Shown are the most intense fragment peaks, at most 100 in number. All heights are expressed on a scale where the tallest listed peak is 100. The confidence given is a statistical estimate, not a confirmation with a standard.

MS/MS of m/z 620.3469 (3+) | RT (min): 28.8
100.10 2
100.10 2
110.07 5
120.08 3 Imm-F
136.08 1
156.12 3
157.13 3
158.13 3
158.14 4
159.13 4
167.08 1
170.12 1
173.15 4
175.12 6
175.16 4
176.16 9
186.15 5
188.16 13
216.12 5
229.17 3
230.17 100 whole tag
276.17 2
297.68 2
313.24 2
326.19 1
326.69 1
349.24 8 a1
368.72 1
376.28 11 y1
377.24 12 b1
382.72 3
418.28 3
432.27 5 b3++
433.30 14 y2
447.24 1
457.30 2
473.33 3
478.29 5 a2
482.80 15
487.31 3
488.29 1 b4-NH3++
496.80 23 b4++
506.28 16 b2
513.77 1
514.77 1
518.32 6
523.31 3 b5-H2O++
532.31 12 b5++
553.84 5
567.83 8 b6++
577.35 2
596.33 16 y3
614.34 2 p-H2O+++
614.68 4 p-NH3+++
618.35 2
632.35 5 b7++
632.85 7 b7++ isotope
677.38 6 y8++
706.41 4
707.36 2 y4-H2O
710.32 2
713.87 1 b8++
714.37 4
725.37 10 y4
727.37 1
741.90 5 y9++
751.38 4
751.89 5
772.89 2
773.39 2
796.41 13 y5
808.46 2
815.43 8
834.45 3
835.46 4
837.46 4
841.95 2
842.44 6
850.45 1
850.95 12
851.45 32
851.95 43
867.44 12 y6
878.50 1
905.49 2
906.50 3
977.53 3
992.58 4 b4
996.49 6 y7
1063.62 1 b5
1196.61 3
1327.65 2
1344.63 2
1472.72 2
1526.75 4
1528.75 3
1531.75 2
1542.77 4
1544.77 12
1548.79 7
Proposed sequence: (+229.16)-FEK(+229.16)EAAEM(+31.99)GK(+229.16) (0.90)
Mods: a TMT 6/10/11-plex tag on the N-terminus, a TMT 6/10/11-plex tag on K3, dioxidation on M8 and a TMT 6/10/11-plex tag on K10
Monoisotopic mass: 1858.0115 Da
Backbone bonds with an ion: 9 of 9
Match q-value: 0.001
Precursor neutral mass: 1858.019 Da
Stretches of unproven order: none

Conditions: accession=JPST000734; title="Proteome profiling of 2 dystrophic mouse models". The sample originates from Mus musculus. Recorded for this sample: strain: C57BL/6 background; material: tibialis anterior muscle; health: mixed: healthy and Duchenne muscular dystrophy models; time: 80 weeks of age; multiplexed genotypes: wild type, mdx, mdx52 (3 mice each); fraction: IEF fraction 70. Digestion: trypsin. Run on Q Exactive, fragmented with HCD.